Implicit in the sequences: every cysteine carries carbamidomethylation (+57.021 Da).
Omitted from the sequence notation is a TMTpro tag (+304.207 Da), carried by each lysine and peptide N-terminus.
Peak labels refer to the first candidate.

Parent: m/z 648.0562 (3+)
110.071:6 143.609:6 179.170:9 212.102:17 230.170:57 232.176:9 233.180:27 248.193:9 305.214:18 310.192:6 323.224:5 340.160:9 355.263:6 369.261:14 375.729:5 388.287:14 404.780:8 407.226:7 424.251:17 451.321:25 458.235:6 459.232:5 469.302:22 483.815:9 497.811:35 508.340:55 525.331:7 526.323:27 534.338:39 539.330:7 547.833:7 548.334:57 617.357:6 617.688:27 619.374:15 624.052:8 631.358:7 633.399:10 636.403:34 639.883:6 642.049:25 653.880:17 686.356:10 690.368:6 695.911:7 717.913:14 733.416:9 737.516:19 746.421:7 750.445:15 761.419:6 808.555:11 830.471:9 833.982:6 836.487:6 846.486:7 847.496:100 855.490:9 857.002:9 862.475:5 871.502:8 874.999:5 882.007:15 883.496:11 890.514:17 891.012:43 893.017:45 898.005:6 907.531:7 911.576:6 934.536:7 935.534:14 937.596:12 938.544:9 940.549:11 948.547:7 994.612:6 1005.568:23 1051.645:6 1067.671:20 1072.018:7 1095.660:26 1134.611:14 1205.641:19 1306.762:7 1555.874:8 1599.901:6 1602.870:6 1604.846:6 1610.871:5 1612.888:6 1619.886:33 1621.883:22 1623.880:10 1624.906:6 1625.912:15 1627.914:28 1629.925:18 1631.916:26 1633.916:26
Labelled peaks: y1 +K (451.321), y2 +G (508.340), y3 +Q (636.403), y4 +N (750.445), y4++ (375.729), y5 +P (847.496), y5++ (424.251), y6 +T (948.547), y7 +G (1005.568), y8 +E (1134.611), y9 +A (1205.641), b1 +K (737.516), b1++ (369.261), b2 +A (808.555), b2++ (404.780), b3 +E (937.596), b3++ (469.302), b4 +G (994.612), b4++ (497.811), b5 +T (1095.660), b5++ (548.334), b7 +PN (1306.762), b7++ (653.880), b8++ +Q (717.913), b9++ +G (746.421), y3-NH3 (619.374), y3-NH3++ (310.192), y4-NH3 (733.416), y5-NH3 (830.471), b5-H2O++ (539.330), a5 (1067.671), p-H2O+++ (642.049), internal PN (212.102), internal PNQ (340.160), whole tag (305.214)
Hits:
1) KAEGTPNQGK (confidence 99%)
Mods: only the fixed ones | Monoisotopic mass: 1941.1465 Da | Share of listed intensity explained: 46% | Backbone bonds with an ion: 9 of 9 | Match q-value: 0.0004 | Source protein: Ribosome-binding protein 1 (RRBP1, Q9P2E9)

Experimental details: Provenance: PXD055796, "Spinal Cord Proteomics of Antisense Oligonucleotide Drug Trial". Species: Homo sapiens. Sample details: run type: fraction series; material: spinal cord tissue; extract: high-pH reversed-phase peptide fraction; fraction: 05. Digestion of the proteins employed trypsin. Peptides were fragmented with HCD and the spectra were recorded on Orbitrap Astral.